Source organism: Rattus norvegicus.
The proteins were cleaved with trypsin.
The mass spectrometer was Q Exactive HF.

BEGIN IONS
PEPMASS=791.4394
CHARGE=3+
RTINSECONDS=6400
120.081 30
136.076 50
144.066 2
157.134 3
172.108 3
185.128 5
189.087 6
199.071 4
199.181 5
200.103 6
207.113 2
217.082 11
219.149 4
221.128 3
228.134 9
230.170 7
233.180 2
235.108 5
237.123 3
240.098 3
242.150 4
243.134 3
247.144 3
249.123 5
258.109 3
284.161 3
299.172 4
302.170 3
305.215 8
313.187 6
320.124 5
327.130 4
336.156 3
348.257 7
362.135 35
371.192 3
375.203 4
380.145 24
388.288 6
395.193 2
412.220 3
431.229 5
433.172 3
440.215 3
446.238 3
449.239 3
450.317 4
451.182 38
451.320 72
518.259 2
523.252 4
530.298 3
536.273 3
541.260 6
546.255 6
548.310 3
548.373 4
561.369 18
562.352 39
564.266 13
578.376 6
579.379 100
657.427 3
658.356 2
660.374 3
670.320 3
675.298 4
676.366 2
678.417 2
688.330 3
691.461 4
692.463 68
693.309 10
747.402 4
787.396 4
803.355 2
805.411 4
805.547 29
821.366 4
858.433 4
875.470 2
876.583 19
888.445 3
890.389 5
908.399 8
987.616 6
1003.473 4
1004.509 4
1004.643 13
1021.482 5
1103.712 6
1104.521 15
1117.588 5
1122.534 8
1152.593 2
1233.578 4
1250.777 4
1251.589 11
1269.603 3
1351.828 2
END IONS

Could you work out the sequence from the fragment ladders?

The precursor is at m/z 791.4394, its charge is 3+, and its neutral mass is 2371.296 Da.

y series, C-terminal end first, starting from the mass of water plus a proton (19.018):
y1 451.320: +432.302 = K(+304.21)
y2 579.379: +128.059 = Q
y3 692.463: +113.084 = L/I
y4 805.547: +113.084 = L/I
y5 876.583: +71.036 = A
y6 1004.643: +128.060 = Q
y7 1103.712: +99.069 = V
y8 1250.777: +147.065 = F
y9 1351.828: +101.051 = T
Difference between MH+ and the last y ion: 1020.48 = a gap, not read here

From a start of one proton (1.007), the b ions read from the N-terminal end:
b2 217.082: +216.075 = tentatively D + T, or E + S, order unknown
b3 380.145: +163.063 = Y
b4 451.182: +71.037 = A
b5 564.266: +113.084 = L/I
b6 693.309: +129.043 = E
b7 821.366: +128.057 = Q
b8 908.399: +87.033 = S
b9 1021.482: +113.083 = L/I
b10 1122.534: +101.052 = T
b11 1269.603: +147.069 = F

That gives <216.075>YALEQSLTFVQALLQK[TMTpro]; these steps do not settle the rest. Each L may be isoleucine.

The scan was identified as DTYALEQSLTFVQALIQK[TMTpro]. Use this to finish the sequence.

DT weighs 216.075, for the gap of 216.075.
Whole peptide: calculated 2371.296 Da, measured 2371.296.

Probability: 0.99
Labelled peaks: 579.38 y2 | 451.32 y1 | 692.46 y3 | 136.08 immonium Y | 562.35 y2-NH3 | 451.18 b4 | 362.14 b3-H2O | 120.08 immonium F | 805.55 y4 | 380.15 b3 | 876.58 y5 | 561.37 y2-H2O | 1104.52 b10-H2O | 564.27 b5 | 1004.64 y6 | 1251.59 b11-H2O | 217.08 b2 | 693.31 b6 | 228.13 VQ internal | 305.22 cleaved tag | 1122.53 b10 | 908.40 b8 | 1103.71 y7 | 313.19 QAL internal | 987.62 y6-NH3 | 546.26 b5-H2O | 189.09 a2 | 200.10 QA internal | 249.12 TF internal | 235.11 YA internal | 1021.48 b9 | 185.13 AL internal | 890.39 b8-H2O | 375.20 FVQ internal | 199.07 b2-H2O | 299.17 VQA internal | 675.30 b6-H2O | 821.37 b7 | 219.15 FV-CO internal | 242.15 IQ internal | 1003.47 b9-H2O | 1250.78 y8 | 371.19 LEQ internal | 302.17 SLT internal | 157.13 AL-CO internal | 284.16 SLT-H2O internal | 172.11 QA-CO internal | 433.17 b4-H2O | 336.16 TYA internal | 258.11 EQ internal | 221.13 TF-CO internal | 247.14 FV internal | 446.24 FVQA internal | 1269.60 b11 | 240.10 EQ-H2O internal | 536.27 a5 | 243.13 LE internal | 449.24 TYAL internal | 1351.83 y9 | 803.36 b7-H2O | 207.11 YA-CO internal